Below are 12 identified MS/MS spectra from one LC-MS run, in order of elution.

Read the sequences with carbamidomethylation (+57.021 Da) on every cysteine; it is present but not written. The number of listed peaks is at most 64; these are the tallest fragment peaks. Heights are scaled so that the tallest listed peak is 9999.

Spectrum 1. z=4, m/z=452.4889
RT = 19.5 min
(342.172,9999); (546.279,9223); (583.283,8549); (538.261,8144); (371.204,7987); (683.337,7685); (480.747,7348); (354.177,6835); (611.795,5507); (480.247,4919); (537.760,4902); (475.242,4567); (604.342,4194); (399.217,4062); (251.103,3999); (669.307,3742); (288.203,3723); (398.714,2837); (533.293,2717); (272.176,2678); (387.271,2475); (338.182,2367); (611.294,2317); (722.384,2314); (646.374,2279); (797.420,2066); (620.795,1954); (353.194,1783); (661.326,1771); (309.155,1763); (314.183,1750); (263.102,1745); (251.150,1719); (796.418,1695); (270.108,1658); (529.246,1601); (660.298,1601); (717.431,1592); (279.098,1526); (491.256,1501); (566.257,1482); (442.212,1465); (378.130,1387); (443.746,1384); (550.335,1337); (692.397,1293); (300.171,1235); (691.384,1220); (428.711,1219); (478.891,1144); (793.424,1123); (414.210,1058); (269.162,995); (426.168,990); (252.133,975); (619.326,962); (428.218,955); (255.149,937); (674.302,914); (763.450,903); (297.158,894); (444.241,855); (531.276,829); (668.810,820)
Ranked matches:
* QINDVHGHLAGDYVLR	good
Monoisotopic mass: 1805.9173 Da
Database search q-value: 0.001
Annotated peaks: 354.177: b_6++ | 288.203: y_2 | 387.271: y_3 | 338.182: b_3-H2O | 722.384: y_6 | 620.795: b_12-NH3++ | 442.212: b_8-H2O++ | 550.335: y_4 | 793.424: y_7 | 619.326: y_11++
Likely interfering peptide: KGQGPDFDYLHAHYR/4 at m/z 451.72, with 314.183: b_3 | 371.204: b_4 | 475.242: y_3 | 546.279: y_4 | 583.283: b_6 | 683.337: y_5 | 796.418: y_6

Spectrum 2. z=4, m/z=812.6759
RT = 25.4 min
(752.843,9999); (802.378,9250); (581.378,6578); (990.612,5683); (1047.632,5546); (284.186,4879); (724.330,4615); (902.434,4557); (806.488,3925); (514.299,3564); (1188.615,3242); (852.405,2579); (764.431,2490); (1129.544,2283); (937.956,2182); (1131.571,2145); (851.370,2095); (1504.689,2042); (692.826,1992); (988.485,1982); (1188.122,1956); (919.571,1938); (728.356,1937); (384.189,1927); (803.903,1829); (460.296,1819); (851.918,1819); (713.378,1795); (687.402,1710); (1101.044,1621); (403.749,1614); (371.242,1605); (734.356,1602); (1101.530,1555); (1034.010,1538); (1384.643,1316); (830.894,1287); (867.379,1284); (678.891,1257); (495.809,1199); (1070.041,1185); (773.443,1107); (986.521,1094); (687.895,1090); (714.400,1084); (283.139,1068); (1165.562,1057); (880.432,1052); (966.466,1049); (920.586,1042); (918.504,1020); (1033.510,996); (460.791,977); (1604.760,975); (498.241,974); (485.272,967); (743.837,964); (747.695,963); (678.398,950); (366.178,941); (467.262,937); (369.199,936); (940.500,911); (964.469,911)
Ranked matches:
* RLTPLPQLAGPQTATVVGPAGEEIHTDEHGR	firm
Monoisotopic mass: 3246.6745 Da
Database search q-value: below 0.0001
Annotated peaks: 752.843: y_14++ | 802.378: y_15++ | 581.378: b_5 | 990.612: b_9 | 1047.632: b_10 | 724.330: y_13++ | 902.434: y_17++ | 806.488: b_7 | 764.431: b_15-H2O++ | 1129.544: y_22++ | 937.956: y_18++ | 851.370: y_7 | 1504.689: y_14 | 988.485: y_19++ | 919.571: b_8 | 384.189: internal GPQT | 460.296: b_8++ | 851.918: y_16++ | 687.402: b_13++ | 1101.044: y_21++ | 403.749: b_7++ | 371.242: b_3 | 734.356: y_21+++ | 678.891: b_13-NH3++ | 495.809: b_9++ | 773.443: b_15++ | 714.400: b_14-NH3++ | 283.139: internal GPQ | 498.241: y_4 | 743.837: y_14-H2O++ | 678.398: b_13-H2O++ | 467.262: internal PQLAG | 369.199: y_3 | 964.469: y_8

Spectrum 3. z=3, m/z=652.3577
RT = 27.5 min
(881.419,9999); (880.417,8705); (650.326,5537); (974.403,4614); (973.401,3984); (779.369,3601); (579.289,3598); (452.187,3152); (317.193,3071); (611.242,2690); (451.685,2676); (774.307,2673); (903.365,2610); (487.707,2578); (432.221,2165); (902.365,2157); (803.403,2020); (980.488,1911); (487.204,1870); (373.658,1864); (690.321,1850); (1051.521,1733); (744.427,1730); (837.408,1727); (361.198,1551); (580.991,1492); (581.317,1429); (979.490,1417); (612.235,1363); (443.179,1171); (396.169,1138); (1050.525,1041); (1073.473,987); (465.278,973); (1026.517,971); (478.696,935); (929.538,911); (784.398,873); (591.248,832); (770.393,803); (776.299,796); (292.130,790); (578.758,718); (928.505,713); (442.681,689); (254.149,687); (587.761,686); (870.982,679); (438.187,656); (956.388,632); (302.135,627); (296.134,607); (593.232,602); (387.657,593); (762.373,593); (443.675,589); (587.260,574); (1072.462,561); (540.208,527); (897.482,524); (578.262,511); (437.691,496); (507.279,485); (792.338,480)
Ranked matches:
* VDGQRVEIEGKDEIVLR	good
Monoisotopic mass: 1954.0484 Da
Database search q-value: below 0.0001
Organism: Myxococcus xanthus
Annotated peaks: 744.427: y_6 | 580.991: y_15+++ | 465.278: y_8++ | 1026.517: b_9 | 929.538: y_8 | 784.398: b_7 | 928.505: y_16++ | 870.982: y_15++ | 897.482: b_8
Likely interfering peptide: TGHEDAYQAVTEAFDAAR/3 at m/z 651.30, with 296.134: b_3 | 317.193: y_3 | 432.221: y_4 | 540.208: b_5 | 579.289: y_5 | 611.242: b_6 | 650.326: y_6 | 774.307: b_7 | 779.369: y_7 | 880.417: y_8 | 902.365: b_8 | 973.401: b_9 | 979.490: y_9 | 1050.525: y_10

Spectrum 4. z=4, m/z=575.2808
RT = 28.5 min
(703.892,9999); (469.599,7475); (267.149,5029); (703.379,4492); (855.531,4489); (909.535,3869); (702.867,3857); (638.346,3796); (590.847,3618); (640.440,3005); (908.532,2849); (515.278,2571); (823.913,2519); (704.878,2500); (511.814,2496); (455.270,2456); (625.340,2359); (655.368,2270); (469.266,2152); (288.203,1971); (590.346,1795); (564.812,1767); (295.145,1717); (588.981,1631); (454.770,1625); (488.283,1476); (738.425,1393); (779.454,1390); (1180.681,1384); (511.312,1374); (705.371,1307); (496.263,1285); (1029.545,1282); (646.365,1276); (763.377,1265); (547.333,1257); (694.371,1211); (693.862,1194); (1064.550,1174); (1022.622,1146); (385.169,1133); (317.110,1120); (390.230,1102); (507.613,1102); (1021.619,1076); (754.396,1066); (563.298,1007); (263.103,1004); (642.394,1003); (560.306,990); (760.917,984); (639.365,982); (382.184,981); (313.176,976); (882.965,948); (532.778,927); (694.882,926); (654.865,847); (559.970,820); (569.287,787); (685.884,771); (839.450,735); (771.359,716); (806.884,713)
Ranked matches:
* DFNETSSLEFVSYHLERPK	good
Monoisotopic mass: 2297.0964 Da
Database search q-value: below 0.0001
Organism: Myxococcus xanthus
Annotated peaks: 702.867: y_11++ | 638.346: y_10++ | 515.278: y_8++ | 564.812: y_9++ | 779.454: y_6 | 1029.545: y_8 | 693.862: y_11-H2O++ | 390.230: y_6++ | 263.103: b_2 | 642.394: y_5
Likely interfering peptide: SDNPESAIGLLHAELR/3 at m/z 574.63, with 288.203: y_2 | 317.110: b_3 | 488.283: y_4 | 625.340: y_5 | 738.425: y_6 | 908.532: y_8 | 1021.619: y_9

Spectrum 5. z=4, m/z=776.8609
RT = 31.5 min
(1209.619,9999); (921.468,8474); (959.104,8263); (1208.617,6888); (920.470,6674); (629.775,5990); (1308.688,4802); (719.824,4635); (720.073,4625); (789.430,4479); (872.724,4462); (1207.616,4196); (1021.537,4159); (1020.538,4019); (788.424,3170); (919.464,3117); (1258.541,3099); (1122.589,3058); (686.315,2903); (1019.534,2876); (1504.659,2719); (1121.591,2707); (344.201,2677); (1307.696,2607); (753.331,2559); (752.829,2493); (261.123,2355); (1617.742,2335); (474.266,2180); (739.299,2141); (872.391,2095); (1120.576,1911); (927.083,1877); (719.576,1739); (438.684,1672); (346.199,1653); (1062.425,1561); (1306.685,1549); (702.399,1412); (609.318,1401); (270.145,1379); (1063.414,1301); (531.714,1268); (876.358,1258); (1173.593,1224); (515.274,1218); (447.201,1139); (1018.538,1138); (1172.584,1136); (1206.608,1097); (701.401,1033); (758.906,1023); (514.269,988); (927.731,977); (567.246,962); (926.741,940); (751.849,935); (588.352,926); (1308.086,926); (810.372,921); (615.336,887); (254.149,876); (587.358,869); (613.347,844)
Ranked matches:
* TKPYWVYDRFDFDIPVGEHGDNYDR	good
Monoisotopic mass: 3103.4100 Da
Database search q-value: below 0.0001
Organism: Myxococcus xanthus
Annotated peaks: 1209.619: b_9 | 959.104: y_23+++ | 920.470: b_7-H2O | 629.775: y_11++ | 719.824: y_23++++ 13C | 720.073: y_23++++ 13C2 | 872.724: y_21+++ 13C | 1258.541: y_11 | 686.315: y_12++ | 739.299: y_6 | 872.391: y_21+++ | 927.083: y_22+++ 13C | 719.576: y_23++++ | 438.684: y_7++ | 1062.425: y_9 | 531.714: y_9++ | 876.358: y_7 | 447.201: internal PYW | 567.246: y_4 | 926.741: y_22+++ | 1308.086: y_21++ | 810.372: y_20+++ | 254.149: internal PVG
Likely interfering peptide: MLVSTVMSNIGLER/2 at m/z 775.40, with 344.201: b_3 | 474.266: y_4 | 788.424: y_7 | 919.464: y_8 | 1018.538: y_9 | 1206.608: y_11

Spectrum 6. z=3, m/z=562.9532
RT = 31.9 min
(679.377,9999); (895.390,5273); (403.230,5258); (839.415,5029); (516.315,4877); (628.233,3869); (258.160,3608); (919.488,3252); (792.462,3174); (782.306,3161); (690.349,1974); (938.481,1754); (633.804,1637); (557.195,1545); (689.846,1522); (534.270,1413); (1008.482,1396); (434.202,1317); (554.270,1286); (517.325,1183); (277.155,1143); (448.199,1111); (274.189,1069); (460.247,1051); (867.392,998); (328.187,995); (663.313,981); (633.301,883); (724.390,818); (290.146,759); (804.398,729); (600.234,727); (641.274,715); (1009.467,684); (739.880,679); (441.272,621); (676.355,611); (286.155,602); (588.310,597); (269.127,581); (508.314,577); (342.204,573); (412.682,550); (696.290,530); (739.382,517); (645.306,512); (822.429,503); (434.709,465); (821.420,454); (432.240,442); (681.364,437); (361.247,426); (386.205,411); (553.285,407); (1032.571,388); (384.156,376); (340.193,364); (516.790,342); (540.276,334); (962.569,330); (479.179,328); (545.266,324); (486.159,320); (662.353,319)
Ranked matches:
* GMCHAAPGIIYLLDR	firm
Monoisotopic mass: 1685.8382 Da
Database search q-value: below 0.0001
Annotated peaks: 679.377: y_5 | 895.390: b_9 | 403.230: y_3 | 516.315: y_4 | 628.233: b_6 | 792.462: y_6 | 782.306: b_8 | 690.349: b_13-H2O++ | 633.804: b_12-H2O++ | 557.195: b_5 | 1008.482: b_10 | 277.155: internal IY | 448.199: b_9++ | 867.392: a_9 | 290.146: y_2 | 600.234: a_6 | 342.204: internal LLD | 386.205: y_3-NH3 | 340.193: y_5++ | 962.569: y_8 | 486.159: b_4 | 662.353: y_5-NH3

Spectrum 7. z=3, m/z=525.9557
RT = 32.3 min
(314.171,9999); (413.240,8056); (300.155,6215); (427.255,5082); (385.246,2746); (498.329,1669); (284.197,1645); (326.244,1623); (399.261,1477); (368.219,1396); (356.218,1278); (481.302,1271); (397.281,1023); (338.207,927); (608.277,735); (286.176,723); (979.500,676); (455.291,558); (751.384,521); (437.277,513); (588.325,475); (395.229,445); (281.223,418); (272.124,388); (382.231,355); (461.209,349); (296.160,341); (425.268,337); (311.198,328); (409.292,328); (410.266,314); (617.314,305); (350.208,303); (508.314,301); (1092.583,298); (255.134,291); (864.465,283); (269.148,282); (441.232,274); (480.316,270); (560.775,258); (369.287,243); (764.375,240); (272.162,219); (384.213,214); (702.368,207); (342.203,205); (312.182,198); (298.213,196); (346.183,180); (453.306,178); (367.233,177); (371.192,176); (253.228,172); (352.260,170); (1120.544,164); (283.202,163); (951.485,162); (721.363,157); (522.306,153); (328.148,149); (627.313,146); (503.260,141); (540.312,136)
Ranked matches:
* LGVDVIDLYYLHR	good
Monoisotopic mass: 1574.8457 Da
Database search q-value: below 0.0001
Annotated peaks: 979.500: y_7 | 751.384: y_5 | 588.325: y_4 | 425.268: y_3 | 1092.583: y_8 | 864.465: y_6 | 312.182: y_2
Likely interfering peptide: SSGLLDLQHAFFDK/3 at m/z 526.60, with 627.313: y_5 | 764.375: y_6 | 951.485: b_9 | 1120.544: y_9

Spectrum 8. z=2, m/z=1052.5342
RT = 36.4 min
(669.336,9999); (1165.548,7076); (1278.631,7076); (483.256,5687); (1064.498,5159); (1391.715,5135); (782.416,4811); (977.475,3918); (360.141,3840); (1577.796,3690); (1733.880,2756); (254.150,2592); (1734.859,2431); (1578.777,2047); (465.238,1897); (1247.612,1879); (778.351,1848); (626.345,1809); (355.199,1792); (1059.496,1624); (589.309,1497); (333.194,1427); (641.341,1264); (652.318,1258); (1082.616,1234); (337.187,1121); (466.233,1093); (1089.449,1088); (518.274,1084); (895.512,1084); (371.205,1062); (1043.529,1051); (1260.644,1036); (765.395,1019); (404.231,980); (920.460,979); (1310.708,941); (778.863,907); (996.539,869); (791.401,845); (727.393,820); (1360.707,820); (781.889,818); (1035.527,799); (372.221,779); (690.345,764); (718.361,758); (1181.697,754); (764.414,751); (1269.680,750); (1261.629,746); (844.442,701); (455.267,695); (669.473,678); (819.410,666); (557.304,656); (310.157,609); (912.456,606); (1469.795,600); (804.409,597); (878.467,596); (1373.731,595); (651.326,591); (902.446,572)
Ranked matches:
* NKQPFELPDFYVPWPAR	good
Monoisotopic mass: 2103.0578 Da
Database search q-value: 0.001
Annotated peaks: 1733.880: y_14 | 1247.612: y_10 | 626.345: y_5 | 518.274: y_8++ | 371.205: b_3 | 1043.529: precursor-H2O++ | 1360.707: y_11 | 1035.527: y_8 | 690.345: b_11++

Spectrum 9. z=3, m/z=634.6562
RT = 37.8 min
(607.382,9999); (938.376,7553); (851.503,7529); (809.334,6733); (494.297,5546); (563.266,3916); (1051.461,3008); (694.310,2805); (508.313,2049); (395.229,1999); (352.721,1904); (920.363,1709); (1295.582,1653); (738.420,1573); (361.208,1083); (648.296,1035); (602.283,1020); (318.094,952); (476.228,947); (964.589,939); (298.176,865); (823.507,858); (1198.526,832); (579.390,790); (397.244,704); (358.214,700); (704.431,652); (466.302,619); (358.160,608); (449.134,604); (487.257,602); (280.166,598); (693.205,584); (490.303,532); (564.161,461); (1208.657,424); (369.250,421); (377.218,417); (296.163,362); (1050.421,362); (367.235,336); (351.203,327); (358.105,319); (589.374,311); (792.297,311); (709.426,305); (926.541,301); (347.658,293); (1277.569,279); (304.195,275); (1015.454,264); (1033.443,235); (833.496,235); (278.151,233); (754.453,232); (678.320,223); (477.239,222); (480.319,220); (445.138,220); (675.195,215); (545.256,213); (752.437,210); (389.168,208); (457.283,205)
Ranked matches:
* IPPTVVPFLEDMSDDVK	firm
Monoisotopic mass: 1900.9492 Da
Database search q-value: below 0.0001
Organism: Myxococcus xanthus
Annotated peaks: 607.382: b_6 | 938.376: y_8 | 851.503: b_8 | 809.334: y_7 | 494.297: internal PPTVV | 563.266: y_5 | 1051.461: y_9 | 694.310: y_6 | 508.313: b_5 | 395.229: internal PPTV | 920.363: y_8-H2O | 1295.582: y_11 | 361.208: y_3 | 648.296: y_11++ | 602.283: internal PFLED | 318.094: internal SDD | 964.589: b_9 | 298.176: internal PTV | 823.507: a_8 | 1198.526: y_10 | 579.390: a_6 | 397.244: internal PTVV | 358.214: internal PFL | 704.431: b_7 | 358.160: internal LED | 449.134: internal DMSD | 487.257: internal PFLE | 280.166: internal PTV-H2O | 490.303: b_5-H2O | 1208.657: b_11 | 296.163: internal PPT | 589.374: b_6-H2O | 347.658: y_6++ | 1277.569: y_11-H2O | 1033.443: y_9-H2O | 833.496: b_8-H2O | 278.151: internal PPT-H2O | 480.319: a_5 | 545.256: y_5-H2O | 457.283: internal VPFL

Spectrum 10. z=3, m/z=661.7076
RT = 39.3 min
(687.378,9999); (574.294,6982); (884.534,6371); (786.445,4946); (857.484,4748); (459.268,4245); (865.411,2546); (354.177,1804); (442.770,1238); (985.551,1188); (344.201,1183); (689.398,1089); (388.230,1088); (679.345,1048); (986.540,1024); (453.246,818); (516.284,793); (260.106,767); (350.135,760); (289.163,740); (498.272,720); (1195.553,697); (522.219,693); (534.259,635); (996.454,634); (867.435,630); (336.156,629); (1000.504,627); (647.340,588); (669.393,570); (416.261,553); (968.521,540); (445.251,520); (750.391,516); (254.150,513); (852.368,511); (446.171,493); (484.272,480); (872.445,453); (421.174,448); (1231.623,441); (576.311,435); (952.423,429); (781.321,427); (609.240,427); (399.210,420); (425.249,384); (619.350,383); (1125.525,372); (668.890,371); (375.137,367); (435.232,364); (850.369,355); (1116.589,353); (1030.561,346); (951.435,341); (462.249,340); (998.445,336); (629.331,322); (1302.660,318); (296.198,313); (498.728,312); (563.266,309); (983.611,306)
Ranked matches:
* LSDFALPGAQVPVLITWR	good
Monoisotopic mass: 1982.0989 Da
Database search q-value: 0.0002
Organism: Myxococcus xanthus
Annotated peaks: 884.534: y_7 | 442.770: y_7++ | 534.259: b_5 | 1000.504: b_10 | 647.340: b_6 | 669.393: y_12++ 13C | 872.445: b_9 | 668.890: y_12++ | 462.249: y_3 | 629.331: b_6-H2O | 983.611: y_8
Likely interfering peptide: MLVTAYADMQAVIDAVNR/3 at m/z 661.00, with 289.163: y_2 | 344.201: b_3 | 388.230: y_3 | 445.251: b_4 | 459.268: y_4 | 516.284: b_5 | 574.294: y_5 | 679.345: b_6 | 687.378: y_6 | 786.445: y_7 | 857.484: y_8 | 865.411: b_8 | 996.454: b_9 | 1116.589: y_10 | 1195.553: b_11

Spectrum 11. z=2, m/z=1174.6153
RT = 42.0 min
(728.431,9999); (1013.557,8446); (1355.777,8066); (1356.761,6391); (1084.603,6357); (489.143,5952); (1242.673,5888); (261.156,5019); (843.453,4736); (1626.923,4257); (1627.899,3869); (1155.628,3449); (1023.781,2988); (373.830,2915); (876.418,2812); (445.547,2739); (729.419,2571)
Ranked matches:
* TTTTSMVATVLSAAGLDPTAVVGGK	good
Monoisotopic mass: 2347.2305 Da
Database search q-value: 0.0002
Organism: Myxococcus xanthus
Annotated peaks: 728.431: y_8 | 1013.557: y_11 | 1355.777: y_15 | 1084.603: y_12 | 1242.673: y_14 | 261.156: y_3 | 843.453: y_9 | 1626.923: y_18 | 1155.628: y_13 | 876.418: b_9-H2O

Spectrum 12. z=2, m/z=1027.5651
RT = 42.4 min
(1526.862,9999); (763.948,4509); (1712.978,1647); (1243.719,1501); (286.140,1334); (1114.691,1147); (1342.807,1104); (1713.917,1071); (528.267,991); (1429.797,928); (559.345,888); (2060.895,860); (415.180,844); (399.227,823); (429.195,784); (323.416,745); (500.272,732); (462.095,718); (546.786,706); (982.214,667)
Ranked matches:
* IEVGEPSVEDTILILEGLK	good
Monoisotopic mass: 2053.1195 Da
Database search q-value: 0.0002
Annotated peaks: 1526.862: y_14 | 763.948: y_14++ | 1243.719: y_11 | 286.140: internal EVG | 1114.691: y_10 | 1342.807: y_12 | 528.267: b_5 | 1429.797: y_13 | 559.345: y_5 | 399.227: b_4 | 500.272: a_5

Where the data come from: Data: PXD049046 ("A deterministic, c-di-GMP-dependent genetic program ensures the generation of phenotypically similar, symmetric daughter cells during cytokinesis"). Organism(s): Myxococcus xanthus. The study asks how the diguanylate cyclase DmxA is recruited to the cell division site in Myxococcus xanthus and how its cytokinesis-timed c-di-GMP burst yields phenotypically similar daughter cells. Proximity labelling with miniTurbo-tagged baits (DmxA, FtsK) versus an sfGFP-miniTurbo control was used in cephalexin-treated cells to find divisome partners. Recorded for this sample: material: cells; treatment: biotin 100 µM and cephalexin 35 µg/ml; time: 4 h; medium: 1% CTT liquid medium; extract: streptavidin enrichment of biotinylated proteins, on-bead tryptic digest. Proteolytic enzyme: trypsin. These are HCD spectra acquired on Orbitrap Exploris 480.